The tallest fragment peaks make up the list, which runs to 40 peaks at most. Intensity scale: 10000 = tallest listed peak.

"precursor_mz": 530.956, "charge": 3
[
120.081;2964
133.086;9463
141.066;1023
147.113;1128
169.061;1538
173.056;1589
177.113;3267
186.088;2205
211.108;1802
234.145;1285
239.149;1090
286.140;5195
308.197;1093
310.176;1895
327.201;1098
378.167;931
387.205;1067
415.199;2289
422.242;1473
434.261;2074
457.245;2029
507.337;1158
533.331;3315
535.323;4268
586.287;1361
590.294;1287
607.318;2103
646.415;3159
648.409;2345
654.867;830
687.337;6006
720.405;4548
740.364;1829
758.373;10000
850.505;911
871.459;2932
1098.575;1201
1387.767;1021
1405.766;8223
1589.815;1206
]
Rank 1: ANPPLGGLLATEFYK
Posterior probability: 99%
Elemental formula: C75H115N17O21 | Explained intensity: 58% | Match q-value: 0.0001 | Protein: Bifunctional glutamate/proline--tRNA ligase (LOC113498448, A0A7E5W0U1) | Protein positions: 8-22 | Protein's organism: Trichoplusia ni | Order not shown by the fragments: A1-N2, P4-L5
Interpreted peaks: F immonium at 120.081; y1 at 147.113; b2-NH3 at 169.061; b2 at 186.088; int. PPL at 308.197; y2 at 310.176; int. TEF at 378.167; int. NPPL at 422.242; y3 at 457.245; int. PPLGGL at 535.323; y4 at 586.287; b7-NH3 at 590.294; b7 at 607.318; y12²⁺ at 654.867; y5 at 687.337; b8 at 720.405; y6-H2O at 740.364; y6 at 758.373; y7 at 871.459; y10 at 1098.575; y13-H2O at 1387.767; y13 at 1405.766

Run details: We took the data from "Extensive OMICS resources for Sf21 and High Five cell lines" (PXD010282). Organisms in this study: Spodoptera frugiperda and Trichoplusia ni. Enzyme: trypsin. Where isotope peaks gave a fragment's charge, it was converted to its singly charged m/z.